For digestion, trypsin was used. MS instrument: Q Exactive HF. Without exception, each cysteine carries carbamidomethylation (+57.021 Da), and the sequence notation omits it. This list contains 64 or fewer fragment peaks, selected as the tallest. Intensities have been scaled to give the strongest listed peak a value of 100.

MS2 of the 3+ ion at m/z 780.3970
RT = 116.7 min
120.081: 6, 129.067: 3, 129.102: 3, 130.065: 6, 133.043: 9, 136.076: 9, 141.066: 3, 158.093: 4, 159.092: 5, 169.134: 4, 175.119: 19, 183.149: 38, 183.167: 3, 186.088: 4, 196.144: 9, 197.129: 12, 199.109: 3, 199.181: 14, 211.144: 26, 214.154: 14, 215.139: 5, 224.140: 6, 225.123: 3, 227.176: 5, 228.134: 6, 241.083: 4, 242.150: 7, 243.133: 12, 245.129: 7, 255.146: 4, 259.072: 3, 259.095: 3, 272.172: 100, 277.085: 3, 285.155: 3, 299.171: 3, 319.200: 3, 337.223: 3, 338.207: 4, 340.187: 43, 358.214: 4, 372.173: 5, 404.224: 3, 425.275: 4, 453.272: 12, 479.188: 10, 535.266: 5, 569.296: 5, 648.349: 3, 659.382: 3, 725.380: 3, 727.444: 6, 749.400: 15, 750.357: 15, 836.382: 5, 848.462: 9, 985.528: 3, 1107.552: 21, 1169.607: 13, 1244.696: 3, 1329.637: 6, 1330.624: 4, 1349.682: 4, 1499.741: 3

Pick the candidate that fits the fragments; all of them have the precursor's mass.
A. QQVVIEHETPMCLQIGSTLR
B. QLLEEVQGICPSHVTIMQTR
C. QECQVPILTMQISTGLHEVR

B
Count the b and y ions that match: 1 for A, 11 for B and 1 for C.

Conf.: secure
Fragment matches: {"175.119": "y1 +R", "404.224": "y3 +QT", "535.266": "y4 +M", "648.349": "y5 +I", "749.400": "y6 +T", "848.462": "y7 +V", "985.528": "y8 +H", "1169.607": "y10 +PS", "1329.637": "y11 +C", "1499.741": "y13 +GI", "242.150": "b2 +QL", "158.093": "y1-NH3", "224.140": "b2-H2O", "225.123": "b2-NH3", "337.223": "b3-H2O", "338.207": "b3-NH3", "214.154": "a2", "285.155": "int VQG", "299.171": "int QGI", "133.043": "imm(C(cam))"}